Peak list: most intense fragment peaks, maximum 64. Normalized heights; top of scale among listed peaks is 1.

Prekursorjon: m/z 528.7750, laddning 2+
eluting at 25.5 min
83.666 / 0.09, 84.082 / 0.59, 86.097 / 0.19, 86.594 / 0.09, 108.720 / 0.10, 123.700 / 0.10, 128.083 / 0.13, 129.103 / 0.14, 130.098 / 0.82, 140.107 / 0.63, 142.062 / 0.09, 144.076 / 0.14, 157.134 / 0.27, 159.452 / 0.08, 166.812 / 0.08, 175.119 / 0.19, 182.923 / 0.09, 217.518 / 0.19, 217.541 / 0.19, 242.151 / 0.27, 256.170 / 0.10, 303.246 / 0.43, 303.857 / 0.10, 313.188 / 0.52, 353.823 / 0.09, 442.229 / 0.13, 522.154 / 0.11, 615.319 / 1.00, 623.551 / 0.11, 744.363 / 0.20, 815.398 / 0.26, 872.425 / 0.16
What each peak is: 157.134 (a(1)) | 175.119 (y(1)) | 242.151 (b(2)) | 313.188 (b(3)) | 442.229 (b(4)) | 615.319 (y(7)) | 744.363 (y(8)) | 815.398 (y(9)) | 872.425 (y(10))
Likeliest peptide: K(prop)GAEPSGGAAR
Assignment confidence: 90%
Molecular formula: C43H73N15O16 | Precursor mass error: -0.5 ppm | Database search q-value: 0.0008 | Source protein: Ubiquitin-conjugating enzyme E2 C (UBE2C, O00762) | Protein positions: 18-28

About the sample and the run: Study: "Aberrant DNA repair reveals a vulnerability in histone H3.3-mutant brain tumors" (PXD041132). Taxon: Homo sapiens. Conditions of this sample: run type: blank. Protein cleavage by trypsin. The instrument was Q Exactive HF, and the fragmentation method was HCD.